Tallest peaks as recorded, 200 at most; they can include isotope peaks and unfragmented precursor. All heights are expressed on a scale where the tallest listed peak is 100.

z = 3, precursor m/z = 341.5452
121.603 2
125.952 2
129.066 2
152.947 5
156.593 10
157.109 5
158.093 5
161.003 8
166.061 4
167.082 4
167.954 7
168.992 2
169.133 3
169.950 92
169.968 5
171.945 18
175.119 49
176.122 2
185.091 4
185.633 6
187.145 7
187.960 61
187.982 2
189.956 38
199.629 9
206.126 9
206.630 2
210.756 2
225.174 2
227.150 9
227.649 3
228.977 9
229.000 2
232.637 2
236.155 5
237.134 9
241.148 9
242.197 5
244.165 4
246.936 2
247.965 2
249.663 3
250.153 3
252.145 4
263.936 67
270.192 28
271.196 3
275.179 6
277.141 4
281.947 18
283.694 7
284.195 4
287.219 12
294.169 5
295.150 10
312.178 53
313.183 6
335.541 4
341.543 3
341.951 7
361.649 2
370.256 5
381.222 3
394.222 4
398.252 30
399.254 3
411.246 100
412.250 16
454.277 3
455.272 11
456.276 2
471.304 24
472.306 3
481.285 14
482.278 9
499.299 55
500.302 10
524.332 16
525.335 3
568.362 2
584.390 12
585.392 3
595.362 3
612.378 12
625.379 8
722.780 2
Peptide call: RLQTIVHR, 0.99
Chemical formula: C44H79N17O11
Intensity explained: 55%
Bonds covered: 6 of 7
Measured neutral mass: 1021.614 Da
Interpreted peaks: 175.119 y1 +R, 312.178 y2 +H, 156.593 y2²⁺, 411.246 y3 +V, 206.126 y3²⁺, 524.332 y4 +I, 625.379 y5 +T, 270.192 b2 +RL, 398.252 b3 +Q, 199.629 b3²⁺, 499.299 b4 +T, 250.153 b4²⁺, 612.378 b5 +I, 157.109 y1-H2O, 158.093 y1-NH3, 294.169 y2-H2O, 295.150 y2-NH3, 394.222 y3-NH3, 381.222 b3-NH3, 481.285 b4-H2O, 482.278 b4-NH3, 241.148 b4-H2O²⁺, 595.362 b5-NH3, 242.197 a2, 370.256 a3, 471.304 a4, 584.390 a5, 335.541 precursor-H2O³⁺, 341.543 precursor³⁺, 237.134 internal VH, 176.122 y1+i, 206.630 y3²⁺+i, 271.196 b2+i, 313.183 y2+i, 399.254 b3+i, 412.250 y3+i, 472.306 a4+i, 500.302 b4+i, 525.335 y4+i, 585.392 a5+i

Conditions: Protein cleavage by trypsin. How were the spectra acquired? On Orbitrap Exploris 480, using HCD.